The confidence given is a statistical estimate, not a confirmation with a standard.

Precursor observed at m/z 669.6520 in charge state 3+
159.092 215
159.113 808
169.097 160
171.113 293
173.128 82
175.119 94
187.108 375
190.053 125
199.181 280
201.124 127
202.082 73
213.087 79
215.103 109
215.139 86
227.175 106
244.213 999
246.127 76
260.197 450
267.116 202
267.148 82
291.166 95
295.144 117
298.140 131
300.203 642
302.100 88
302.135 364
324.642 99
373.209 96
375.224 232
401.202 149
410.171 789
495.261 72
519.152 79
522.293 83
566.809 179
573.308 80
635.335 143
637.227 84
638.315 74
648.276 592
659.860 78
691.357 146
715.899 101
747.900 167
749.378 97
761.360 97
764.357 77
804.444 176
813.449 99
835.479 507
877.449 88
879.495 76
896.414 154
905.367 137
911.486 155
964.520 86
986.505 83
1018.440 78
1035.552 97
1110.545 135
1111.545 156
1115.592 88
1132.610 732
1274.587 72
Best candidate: AVDDAC(cam)GWPAEPNNHLLK
Match probability: 90%
Alternative assignments: -
Elemental formula: C87H131N25O28S
Calculated monoisotopic mass: 2005.9316 Da
Mass error: +1.3 ppm
Bonds covered: 6 of 17
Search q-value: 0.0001
Organism: Entamoeba histolytica
Neutral mass: 2005.934 Da
Order not fixed by the main ion series: A1-V2, D3-W8, P12-L16, L17-K18
Interpreted peaks:
1132.610 → y10
835.479 → y7
260.197 → y2
171.113 → b2
159.092 → immonium W
566.809 → y10²⁺
298.140 → int. PAE
1035.552 → y9
302.100 → int. DDA
1115.592 → y10-NH3
964.520 → y8

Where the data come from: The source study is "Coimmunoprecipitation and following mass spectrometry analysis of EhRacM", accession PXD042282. Biological source: Entamoeba histolytica HM-1:IMSS. Sample details: strain: HM-1:IMSS; material: trophozoites; genotype: empty vector (pEhEx-HA mock); treatment: DSP crosslinking; medium: BIS medium; extract: anti-HA co-immunoprecipitation eluate. The proteins underwent trypsin digestion. What were the spectra measured on? Orbitrap Fusion Lumos.